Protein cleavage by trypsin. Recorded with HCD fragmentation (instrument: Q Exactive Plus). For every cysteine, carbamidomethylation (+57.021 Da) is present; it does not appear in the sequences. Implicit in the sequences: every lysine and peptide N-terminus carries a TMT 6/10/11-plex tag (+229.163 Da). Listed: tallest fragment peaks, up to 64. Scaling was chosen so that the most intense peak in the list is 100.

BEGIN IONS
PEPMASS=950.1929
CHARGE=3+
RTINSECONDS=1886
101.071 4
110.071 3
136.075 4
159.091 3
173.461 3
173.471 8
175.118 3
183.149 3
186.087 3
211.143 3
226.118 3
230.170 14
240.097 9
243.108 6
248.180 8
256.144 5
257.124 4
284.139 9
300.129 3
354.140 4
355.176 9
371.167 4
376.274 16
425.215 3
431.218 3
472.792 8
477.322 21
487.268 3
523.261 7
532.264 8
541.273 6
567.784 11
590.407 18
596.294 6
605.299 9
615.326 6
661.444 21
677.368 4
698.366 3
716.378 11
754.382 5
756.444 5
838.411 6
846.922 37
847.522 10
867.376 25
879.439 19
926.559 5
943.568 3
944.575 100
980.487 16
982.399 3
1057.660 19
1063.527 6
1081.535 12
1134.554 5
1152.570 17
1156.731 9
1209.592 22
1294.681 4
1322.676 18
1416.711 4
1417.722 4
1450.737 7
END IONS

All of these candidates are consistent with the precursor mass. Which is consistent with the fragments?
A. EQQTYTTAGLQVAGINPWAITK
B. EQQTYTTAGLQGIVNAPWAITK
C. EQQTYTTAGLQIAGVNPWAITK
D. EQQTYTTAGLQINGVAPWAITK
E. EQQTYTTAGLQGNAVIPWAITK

The answer is EQQTYTTAGLQGNAVIPWAITK, option E.

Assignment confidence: secure
Matched peaks:
* 376.27 = y1 +K
* 477.32 = y2 +T
* 590.41 = y3 +I
* 661.44 = y4 +A
* 847.52 = y5 +W
* 944.58 = y6 +P
* 472.79 = y6^2+
* 1057.66 = y7 +I
* 1156.73 = y8 +V
* 487.27 = b2 +EQ
* 615.33 = b3 +Q
* 716.38 = b4 +T
* 879.44 = b5 +Y
* 980.49 = b6 +T
* 1081.54 = b7 +T
* 1152.57 = b8 +A
* 1209.59 = b9 +G
* 1322.68 = b10 +L
* 1450.74 = b11 +Q
* 926.56 = y6-H2O
* 698.37 = b4-H2O
* 1063.53 = b7-H2O
* 1134.55 = b8-H2O
* 1294.68 = a10
* 183.15 = internal-IP-CO
* 186.09 = internal-QG
* 211.14 = internal-IP
* 243.11 = internal-GNA
* 256.14 = internal-PW-CO
* 257.12 = internal-QQ
* 284.14 = internal-PW
* 300.13 = internal-QGN
* 355.18 = internal-PWA
* 371.17 = internal-QGNA
* 101.07 = immonium Q
* 136.08 = immonium Y
* 159.09 = immonium W
* 230.17 = tag ion